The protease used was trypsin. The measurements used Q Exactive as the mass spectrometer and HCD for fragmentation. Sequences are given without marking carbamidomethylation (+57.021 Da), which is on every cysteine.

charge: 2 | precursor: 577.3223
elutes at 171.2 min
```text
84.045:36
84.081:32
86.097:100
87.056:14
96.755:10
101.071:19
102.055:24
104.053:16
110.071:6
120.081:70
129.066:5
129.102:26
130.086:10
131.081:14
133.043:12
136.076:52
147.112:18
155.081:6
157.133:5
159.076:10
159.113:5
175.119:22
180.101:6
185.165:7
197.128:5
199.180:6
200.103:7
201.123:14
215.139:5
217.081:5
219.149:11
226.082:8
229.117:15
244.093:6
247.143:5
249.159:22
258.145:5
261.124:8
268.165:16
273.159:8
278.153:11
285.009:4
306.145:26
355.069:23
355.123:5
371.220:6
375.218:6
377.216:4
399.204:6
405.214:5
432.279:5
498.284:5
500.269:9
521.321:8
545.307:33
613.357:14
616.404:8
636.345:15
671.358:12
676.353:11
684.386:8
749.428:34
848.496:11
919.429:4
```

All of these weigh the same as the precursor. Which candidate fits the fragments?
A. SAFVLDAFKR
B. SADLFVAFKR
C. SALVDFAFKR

It is A, SAFVLDAFKR.

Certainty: 99%
Interpreted peaks: 84.081 K-NH3 immonium | 86.097 L/I immonium | 120.081 F immonium | 131.081 a2 | 159.076 b2 | 175.119 y1 | 278.153 a3 | 306.145 b3 | 375.218 y6²⁺ | 377.216 a4 | 405.214 b4 | 498.284 y8²⁺ | 521.321 y4 | 636.345 y5 | 749.428 y6 | 848.496 y7
Likely co-fragmented peptide: KEIEIAQNEMPGLMK [z=3] - 147.112 y1 | 258.145 b2 | 500.269 b4 | 545.307 y5 | 613.357 b5 | 676.353 y6 | 684.386 b6